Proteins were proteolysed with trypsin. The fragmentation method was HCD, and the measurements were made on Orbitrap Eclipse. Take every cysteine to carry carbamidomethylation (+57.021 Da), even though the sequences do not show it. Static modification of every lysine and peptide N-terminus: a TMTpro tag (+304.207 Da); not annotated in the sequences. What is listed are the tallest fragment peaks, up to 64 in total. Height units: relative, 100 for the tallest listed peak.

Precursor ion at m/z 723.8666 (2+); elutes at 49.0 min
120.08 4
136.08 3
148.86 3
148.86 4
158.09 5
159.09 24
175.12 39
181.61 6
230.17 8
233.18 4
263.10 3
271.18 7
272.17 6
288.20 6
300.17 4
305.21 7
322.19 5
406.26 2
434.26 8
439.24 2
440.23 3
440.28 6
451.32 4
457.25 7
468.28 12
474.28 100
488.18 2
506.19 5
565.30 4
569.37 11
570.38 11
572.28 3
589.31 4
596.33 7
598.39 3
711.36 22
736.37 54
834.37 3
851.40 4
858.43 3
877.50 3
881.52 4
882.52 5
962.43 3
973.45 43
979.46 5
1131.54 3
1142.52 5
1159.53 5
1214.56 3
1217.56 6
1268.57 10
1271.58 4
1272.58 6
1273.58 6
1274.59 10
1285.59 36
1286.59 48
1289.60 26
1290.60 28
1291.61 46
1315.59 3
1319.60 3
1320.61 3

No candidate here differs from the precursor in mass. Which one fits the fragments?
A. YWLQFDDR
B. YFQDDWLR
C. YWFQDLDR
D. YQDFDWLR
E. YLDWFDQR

Selected: D, YQDFDWLR. Matches among the b and y ions: 3 for A, 9 for B, 3 for C, 13 for D and 3 for E.

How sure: near certain
Identified fragments: 175.12 y1 | 288.20 y2 | 474.28 y3 | 589.31 y4 | 736.37 y5 | 851.40 y6 | 979.46 y7 | 468.28 b1 | 596.33 b2 | 711.36 b3 | 858.43 b4 | 973.45 b5 | 1159.53 b6 | 158.09 y1-NH3 | 271.18 y2-NH3 | 457.25 y3-NH3 | 572.28 y4-NH3 | 834.37 y6-NH3 | 962.43 y7-NH3 | 440.28 a1 | 1131.54 a6 | 263.10 internal-DF | 272.17 internal-WL-CO | 300.17 internal-WL | 506.19 internal-QDFD | 120.08 imm. F | 136.08 imm. Y | 159.09 imm. W | 305.21 intact tag